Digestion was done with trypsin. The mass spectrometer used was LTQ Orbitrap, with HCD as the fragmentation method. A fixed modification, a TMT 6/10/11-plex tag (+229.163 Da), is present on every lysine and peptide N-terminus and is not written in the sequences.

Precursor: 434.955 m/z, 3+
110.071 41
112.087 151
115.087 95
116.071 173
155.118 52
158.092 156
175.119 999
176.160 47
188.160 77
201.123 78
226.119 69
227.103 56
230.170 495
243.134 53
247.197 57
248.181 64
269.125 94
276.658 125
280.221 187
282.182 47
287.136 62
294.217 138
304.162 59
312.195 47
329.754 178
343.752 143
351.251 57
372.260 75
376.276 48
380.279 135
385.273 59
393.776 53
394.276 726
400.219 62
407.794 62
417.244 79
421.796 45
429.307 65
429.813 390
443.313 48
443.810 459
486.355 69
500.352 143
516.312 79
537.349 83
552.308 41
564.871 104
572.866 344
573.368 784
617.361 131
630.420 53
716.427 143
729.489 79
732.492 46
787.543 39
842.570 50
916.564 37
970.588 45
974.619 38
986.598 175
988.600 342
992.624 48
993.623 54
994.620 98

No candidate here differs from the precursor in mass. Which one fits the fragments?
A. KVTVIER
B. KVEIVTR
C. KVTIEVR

A
Matched b and y ion counts: 13 for A, 6 for B and 9 for C.

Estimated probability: 0.99
Peak identities:
  175.119 y1
  394.276 b3^2+
  230.170 cleaved tag
  443.810 b4^2+
  158.092 y1-NH3
  112.087 imm R-NH3
  500.352 b5^2+
  343.752 b2^2+
  716.427 y6
  294.217 b1^2+
  617.361 y5
  564.871 b6^2+
  516.312 y4
  417.244 y3
  400.219 y3-NH3
  287.136 y2-NH3
  385.273 b3-H2O^2+
  304.162 y2
  787.543 b3